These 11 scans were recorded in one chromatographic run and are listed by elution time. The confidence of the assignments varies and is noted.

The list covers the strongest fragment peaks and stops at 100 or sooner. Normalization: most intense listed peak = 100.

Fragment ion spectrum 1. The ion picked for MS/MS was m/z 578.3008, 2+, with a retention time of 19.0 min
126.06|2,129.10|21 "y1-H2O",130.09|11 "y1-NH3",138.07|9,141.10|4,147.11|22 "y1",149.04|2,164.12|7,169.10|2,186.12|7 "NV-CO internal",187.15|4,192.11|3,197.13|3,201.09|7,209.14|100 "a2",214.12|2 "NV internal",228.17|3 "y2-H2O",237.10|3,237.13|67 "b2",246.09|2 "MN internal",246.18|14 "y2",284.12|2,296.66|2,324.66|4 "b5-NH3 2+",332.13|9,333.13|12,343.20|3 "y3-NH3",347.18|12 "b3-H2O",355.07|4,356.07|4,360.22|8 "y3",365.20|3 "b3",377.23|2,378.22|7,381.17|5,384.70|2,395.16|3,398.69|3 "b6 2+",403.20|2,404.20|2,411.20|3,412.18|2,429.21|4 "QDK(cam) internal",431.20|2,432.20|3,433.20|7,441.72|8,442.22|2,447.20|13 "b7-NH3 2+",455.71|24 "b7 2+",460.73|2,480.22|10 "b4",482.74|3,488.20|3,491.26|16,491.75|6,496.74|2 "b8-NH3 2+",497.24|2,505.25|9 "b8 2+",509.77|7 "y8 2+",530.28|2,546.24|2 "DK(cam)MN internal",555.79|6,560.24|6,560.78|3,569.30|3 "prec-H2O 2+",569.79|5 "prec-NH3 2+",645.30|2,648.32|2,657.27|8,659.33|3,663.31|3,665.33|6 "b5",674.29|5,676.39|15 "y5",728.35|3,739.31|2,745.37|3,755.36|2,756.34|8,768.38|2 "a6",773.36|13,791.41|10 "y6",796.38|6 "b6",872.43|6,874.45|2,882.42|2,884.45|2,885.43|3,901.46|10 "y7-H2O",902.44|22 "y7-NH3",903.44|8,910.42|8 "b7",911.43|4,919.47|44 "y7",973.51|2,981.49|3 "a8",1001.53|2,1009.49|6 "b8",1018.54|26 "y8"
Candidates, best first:
1. HVQDK(cam)MNVK | 90%
Mods: carbamidomethylation on K5
Mass error: +0.4 ppm
From protein: Egg-specific protein (693022, Q17219)
Observed mass: 1154.587 Da
Stretches of unproven order: none

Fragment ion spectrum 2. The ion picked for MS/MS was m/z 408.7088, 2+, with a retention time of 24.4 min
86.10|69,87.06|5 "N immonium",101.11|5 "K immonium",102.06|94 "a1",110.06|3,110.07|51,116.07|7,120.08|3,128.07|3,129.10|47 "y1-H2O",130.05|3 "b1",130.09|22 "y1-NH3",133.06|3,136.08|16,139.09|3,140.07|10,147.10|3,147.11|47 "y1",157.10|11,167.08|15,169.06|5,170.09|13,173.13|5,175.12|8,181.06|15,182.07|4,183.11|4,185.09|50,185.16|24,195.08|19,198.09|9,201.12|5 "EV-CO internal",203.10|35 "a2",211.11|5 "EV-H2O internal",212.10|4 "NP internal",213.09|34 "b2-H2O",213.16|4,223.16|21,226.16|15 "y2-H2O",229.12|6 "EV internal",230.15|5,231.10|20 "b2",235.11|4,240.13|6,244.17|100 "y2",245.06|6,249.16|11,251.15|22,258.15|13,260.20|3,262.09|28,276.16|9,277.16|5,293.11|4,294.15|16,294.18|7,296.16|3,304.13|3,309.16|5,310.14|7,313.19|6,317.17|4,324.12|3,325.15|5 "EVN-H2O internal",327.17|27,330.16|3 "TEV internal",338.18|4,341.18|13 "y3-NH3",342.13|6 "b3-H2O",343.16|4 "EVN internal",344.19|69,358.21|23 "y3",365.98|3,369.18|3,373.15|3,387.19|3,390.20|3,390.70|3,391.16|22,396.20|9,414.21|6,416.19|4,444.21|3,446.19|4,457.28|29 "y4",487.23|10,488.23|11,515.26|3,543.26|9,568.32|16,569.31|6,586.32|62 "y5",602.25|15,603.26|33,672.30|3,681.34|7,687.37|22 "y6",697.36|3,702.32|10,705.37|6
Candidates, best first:
1. (ac)-STEVNPK | 85%
2. none of these | 15%
Mods: acetylation on the N-terminus
Mass error: +0.7 ppm
Observed mass: 815.403 Da
Stretches of unproven order: none

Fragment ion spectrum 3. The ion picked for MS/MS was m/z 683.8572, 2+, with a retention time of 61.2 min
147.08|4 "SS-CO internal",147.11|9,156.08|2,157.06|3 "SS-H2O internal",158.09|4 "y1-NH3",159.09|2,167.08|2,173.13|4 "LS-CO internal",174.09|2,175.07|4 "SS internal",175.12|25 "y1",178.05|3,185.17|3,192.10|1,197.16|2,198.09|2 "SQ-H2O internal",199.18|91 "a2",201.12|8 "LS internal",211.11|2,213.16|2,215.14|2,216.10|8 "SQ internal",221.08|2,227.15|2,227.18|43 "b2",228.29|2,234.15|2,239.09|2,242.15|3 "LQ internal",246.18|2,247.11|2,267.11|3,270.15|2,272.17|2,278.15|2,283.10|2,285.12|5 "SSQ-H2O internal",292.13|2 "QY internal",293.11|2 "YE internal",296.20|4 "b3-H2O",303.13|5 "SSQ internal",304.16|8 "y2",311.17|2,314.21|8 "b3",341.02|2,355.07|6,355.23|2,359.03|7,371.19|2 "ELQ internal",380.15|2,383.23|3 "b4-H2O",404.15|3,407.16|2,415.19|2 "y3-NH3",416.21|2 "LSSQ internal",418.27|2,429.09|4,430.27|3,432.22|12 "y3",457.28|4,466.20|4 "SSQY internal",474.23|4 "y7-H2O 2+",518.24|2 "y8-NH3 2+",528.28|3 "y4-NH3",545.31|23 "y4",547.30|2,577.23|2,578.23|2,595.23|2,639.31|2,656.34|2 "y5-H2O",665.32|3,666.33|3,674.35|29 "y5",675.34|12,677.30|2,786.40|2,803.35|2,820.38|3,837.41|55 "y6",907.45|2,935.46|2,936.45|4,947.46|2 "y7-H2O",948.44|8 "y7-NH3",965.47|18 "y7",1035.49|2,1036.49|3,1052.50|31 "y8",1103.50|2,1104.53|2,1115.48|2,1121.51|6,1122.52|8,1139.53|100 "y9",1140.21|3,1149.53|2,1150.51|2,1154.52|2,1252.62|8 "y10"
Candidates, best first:
1. LLSSQYELQER picked at isotope +1 | 99%
Mods: none
Observed mass: 1365.700 Da (M+1 peak)
Stretches of unproven order: none

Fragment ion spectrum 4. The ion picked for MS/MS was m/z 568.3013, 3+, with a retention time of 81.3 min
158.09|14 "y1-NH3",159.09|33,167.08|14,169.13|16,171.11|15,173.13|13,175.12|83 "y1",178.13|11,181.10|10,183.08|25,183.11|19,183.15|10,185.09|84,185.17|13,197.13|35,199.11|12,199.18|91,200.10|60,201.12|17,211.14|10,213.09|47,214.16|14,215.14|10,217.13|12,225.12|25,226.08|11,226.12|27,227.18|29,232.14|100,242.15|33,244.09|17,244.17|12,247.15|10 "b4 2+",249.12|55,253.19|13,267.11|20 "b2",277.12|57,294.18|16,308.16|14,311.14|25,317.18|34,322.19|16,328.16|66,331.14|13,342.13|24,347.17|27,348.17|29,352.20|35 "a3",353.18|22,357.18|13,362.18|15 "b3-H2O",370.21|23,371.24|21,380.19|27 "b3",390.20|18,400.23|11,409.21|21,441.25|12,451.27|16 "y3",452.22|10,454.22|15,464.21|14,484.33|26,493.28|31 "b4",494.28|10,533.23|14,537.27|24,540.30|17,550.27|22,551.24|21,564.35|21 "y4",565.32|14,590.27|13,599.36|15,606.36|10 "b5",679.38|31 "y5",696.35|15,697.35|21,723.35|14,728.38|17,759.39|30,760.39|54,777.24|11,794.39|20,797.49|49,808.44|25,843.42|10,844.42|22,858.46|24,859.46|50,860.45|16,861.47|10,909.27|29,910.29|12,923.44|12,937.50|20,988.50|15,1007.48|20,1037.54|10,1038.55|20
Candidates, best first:
1. HELIISNSEDLYIR picked at isotope +1 | 85%
2. none of these | 15%
Mods: none
Observed mass: 1701.882 Da (M+1 peak)
Stretches of unproven order: H1-E2, S6-E9, Y12-I13

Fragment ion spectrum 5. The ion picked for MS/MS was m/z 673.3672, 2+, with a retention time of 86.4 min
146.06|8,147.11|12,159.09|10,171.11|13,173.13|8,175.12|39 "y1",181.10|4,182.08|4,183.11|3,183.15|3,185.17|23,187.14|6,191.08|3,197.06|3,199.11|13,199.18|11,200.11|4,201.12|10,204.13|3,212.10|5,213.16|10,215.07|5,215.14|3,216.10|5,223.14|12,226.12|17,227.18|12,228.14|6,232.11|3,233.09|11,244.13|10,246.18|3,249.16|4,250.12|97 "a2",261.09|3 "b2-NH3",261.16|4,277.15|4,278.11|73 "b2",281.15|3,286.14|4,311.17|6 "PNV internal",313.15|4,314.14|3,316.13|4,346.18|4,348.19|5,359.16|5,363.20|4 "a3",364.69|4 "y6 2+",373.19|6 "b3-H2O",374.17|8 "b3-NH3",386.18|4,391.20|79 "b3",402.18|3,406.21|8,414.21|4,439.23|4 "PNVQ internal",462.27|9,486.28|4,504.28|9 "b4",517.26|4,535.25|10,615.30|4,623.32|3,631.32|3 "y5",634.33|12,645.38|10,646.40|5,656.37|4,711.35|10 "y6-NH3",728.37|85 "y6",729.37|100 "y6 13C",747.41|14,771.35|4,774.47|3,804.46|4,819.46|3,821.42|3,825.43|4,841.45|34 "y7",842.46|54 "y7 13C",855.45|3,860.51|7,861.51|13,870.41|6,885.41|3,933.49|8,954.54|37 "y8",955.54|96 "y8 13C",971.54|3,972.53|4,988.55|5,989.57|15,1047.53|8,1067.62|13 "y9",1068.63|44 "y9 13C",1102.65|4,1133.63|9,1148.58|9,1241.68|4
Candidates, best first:
1. NYIIIPNVQDR picked at isotope +1 | 99%
Mods: none
From protein: Uncharacterized protein (A0A8R1WJ16)
Observed mass: 1344.720 Da (M+1 peak)
Stretches of unproven order: N1-Y2, N7-D10

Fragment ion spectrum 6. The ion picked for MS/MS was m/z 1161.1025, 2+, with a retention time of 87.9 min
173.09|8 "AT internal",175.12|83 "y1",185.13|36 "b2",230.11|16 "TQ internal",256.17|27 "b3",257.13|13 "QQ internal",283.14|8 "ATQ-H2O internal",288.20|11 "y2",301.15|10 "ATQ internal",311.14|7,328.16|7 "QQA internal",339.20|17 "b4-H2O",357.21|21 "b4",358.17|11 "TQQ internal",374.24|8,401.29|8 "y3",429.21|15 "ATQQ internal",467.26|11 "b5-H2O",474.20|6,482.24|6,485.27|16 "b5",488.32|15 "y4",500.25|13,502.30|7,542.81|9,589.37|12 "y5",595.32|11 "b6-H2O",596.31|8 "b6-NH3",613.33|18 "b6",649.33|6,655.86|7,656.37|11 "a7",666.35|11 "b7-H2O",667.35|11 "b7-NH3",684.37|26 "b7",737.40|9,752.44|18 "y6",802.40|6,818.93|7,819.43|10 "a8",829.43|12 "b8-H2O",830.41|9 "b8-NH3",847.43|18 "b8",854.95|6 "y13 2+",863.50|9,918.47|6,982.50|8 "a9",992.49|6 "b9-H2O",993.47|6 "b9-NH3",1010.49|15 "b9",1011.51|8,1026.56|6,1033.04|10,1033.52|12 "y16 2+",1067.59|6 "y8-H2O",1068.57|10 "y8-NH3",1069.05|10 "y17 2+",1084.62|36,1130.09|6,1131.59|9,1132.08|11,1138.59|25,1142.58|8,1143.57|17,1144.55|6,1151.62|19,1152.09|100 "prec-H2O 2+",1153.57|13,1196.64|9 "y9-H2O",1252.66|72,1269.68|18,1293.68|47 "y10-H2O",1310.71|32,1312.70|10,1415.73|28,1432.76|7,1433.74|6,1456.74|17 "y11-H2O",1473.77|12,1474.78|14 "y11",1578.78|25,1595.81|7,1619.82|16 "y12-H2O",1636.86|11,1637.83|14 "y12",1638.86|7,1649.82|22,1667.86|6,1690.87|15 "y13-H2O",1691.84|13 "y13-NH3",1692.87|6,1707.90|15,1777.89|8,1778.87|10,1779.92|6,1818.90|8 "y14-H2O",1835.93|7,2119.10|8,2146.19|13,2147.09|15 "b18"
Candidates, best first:
1. ALATQQAYYPEYK(ac)YTSILR | 35%
2. none of these | 65%
Observed mass: 2320.190 Da

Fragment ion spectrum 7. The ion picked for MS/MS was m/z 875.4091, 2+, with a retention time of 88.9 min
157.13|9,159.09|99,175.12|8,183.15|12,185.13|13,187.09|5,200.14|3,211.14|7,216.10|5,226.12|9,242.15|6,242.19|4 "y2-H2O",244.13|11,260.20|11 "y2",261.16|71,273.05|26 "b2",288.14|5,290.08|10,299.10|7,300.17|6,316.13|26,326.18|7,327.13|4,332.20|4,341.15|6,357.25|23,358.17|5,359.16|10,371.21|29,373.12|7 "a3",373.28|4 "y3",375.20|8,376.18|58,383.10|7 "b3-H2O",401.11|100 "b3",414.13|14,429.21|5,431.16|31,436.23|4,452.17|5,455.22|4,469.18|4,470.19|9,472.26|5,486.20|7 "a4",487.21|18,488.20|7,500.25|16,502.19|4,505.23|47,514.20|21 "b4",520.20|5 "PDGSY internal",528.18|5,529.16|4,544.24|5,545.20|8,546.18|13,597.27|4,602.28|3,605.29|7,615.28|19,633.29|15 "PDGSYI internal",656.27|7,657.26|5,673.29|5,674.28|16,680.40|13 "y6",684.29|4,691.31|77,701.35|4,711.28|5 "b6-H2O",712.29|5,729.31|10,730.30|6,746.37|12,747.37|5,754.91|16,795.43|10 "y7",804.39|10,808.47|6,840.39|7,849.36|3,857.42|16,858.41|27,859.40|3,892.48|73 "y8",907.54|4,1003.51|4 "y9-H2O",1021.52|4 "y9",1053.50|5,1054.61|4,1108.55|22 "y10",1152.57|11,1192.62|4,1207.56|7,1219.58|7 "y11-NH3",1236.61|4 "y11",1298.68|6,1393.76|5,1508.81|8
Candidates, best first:
1. C(pyrocam)EQLQSEPDGSYIIK | 40%
2. none of these | 60%
Observed mass: 1748.804 Da

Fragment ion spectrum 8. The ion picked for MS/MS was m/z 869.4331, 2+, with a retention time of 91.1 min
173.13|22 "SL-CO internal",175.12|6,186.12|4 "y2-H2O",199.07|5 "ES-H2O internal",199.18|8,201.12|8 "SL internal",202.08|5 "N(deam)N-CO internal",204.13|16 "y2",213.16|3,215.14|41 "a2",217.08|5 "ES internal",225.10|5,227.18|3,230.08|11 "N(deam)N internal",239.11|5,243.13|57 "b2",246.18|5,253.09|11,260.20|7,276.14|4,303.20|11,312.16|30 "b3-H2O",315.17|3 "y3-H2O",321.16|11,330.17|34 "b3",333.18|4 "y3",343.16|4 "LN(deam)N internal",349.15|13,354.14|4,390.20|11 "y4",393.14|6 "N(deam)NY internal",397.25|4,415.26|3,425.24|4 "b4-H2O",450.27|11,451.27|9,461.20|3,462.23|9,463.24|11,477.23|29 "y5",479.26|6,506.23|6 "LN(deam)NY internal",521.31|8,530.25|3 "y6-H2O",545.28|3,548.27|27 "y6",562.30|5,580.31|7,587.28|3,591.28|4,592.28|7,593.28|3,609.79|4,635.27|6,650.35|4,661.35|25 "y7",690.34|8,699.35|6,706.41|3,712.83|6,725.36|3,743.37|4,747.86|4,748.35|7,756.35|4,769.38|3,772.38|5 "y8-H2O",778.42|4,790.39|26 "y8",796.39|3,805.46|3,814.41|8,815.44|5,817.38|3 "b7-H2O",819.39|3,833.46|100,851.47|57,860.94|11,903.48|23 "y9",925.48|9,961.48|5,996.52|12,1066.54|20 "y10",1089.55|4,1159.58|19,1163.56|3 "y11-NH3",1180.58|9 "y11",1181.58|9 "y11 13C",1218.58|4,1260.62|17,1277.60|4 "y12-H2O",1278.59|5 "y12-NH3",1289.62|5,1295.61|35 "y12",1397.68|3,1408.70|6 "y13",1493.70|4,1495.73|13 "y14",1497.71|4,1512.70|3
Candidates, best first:
1. IESLN(deam)NYLELASGEGK | 65%
2. IESLNN(deam)YLELASGEGK | 35%
The fragments leave the site open.
From protein: Short-chain dehydrogenase/reductase (BmSDR1, D4Q9I1)
Observed mass: 1736.852 Da

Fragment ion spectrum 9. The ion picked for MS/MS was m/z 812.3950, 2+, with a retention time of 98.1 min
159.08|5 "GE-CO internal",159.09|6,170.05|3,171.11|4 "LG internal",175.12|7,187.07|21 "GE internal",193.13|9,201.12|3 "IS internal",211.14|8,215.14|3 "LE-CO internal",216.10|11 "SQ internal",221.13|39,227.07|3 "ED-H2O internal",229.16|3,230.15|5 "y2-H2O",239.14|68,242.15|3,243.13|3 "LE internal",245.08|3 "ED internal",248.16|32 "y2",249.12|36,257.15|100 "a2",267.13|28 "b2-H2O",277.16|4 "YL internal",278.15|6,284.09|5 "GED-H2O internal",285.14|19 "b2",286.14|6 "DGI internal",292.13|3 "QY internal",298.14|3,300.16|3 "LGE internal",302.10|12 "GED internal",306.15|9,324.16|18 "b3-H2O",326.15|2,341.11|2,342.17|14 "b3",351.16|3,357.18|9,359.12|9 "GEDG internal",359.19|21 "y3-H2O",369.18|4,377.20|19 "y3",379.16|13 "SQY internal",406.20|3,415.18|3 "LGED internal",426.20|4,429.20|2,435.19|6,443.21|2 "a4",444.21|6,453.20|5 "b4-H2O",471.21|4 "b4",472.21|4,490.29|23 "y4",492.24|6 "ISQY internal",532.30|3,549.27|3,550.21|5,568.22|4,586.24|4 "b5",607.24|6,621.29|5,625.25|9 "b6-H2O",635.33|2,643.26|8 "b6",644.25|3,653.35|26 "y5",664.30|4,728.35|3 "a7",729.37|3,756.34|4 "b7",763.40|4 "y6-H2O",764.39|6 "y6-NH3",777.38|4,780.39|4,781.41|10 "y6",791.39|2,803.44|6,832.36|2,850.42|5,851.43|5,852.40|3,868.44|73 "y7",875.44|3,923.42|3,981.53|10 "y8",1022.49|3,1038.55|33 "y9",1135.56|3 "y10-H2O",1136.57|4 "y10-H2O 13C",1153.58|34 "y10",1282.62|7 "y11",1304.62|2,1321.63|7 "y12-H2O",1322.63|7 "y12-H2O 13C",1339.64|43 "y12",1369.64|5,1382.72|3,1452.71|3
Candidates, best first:
1. (ac)-ELGEDGISQYLETK | 75%
2. none of these | 25%
Observed mass: 1622.775 Da

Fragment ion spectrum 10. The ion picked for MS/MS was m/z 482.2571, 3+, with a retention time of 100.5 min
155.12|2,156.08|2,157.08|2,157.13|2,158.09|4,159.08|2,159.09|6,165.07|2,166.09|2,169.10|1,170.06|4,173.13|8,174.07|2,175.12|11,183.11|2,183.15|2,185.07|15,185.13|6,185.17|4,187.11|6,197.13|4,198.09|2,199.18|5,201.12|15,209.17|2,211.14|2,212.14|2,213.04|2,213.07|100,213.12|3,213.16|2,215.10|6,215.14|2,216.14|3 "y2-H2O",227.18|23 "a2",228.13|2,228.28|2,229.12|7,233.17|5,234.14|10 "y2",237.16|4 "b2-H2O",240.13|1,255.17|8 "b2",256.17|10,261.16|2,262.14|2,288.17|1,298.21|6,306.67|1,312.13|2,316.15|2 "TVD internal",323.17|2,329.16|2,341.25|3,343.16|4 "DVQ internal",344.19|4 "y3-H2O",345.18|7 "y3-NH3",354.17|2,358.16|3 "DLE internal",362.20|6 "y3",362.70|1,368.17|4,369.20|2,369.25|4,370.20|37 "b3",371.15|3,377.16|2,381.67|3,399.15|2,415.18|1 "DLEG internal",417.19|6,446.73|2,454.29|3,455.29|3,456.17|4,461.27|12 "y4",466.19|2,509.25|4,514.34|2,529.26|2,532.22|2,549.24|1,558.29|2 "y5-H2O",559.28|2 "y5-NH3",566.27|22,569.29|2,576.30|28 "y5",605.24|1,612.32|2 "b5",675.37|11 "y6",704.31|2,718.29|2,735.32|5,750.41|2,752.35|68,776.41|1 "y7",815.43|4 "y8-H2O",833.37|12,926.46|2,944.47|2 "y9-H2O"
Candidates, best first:
1. (ac)-VIDLEGTVDVQSK | 90%
Mods: acetylation on the N-terminus
Mass error: +2.6 ppm
Observed mass: 1443.749 Da
Stretches of unproven order: V1-I2, L4-E5, S12-K13

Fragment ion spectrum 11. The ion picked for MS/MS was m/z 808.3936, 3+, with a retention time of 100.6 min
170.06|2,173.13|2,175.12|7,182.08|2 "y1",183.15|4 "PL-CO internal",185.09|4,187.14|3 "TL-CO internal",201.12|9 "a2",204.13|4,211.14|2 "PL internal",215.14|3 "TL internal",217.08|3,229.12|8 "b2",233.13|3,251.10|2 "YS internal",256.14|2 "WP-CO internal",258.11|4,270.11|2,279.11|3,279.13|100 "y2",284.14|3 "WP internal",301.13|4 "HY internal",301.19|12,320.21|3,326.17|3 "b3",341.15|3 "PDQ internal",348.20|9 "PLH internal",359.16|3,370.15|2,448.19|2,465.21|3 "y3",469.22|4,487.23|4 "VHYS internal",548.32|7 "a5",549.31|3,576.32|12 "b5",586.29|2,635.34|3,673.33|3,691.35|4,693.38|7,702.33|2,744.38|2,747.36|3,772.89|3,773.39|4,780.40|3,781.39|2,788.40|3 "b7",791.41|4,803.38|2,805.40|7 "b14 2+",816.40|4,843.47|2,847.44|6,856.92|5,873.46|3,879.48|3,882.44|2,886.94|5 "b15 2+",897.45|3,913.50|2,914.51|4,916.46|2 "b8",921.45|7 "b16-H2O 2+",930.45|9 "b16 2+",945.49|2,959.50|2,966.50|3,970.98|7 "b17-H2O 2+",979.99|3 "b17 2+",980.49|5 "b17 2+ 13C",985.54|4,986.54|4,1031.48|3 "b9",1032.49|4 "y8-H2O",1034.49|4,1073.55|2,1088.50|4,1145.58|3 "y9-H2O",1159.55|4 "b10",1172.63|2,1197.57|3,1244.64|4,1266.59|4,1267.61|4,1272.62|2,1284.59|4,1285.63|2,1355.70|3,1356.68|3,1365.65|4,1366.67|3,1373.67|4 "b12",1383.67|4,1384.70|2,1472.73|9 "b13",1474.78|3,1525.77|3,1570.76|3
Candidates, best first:
1. VEPLHPDQDQTLVHYSVWPY | 99%
Mods: none
Mass error: -0.2 ppm
Observed mass: 2422.159 Da
Termini: one end was not made by the enzyme
Stretches of unproven order: V1-E2, L4-H5, P6-D7, T11-L12

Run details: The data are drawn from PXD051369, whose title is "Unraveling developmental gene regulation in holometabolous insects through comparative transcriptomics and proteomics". Organism of origin: Bombyx mori. Sample details: material: whole animal; time: egg, freshly laid (white); stage: egg. The proteins were cleaved with trypsin. How were the spectra acquired? On Orbitrap Exploris 480, using HCD.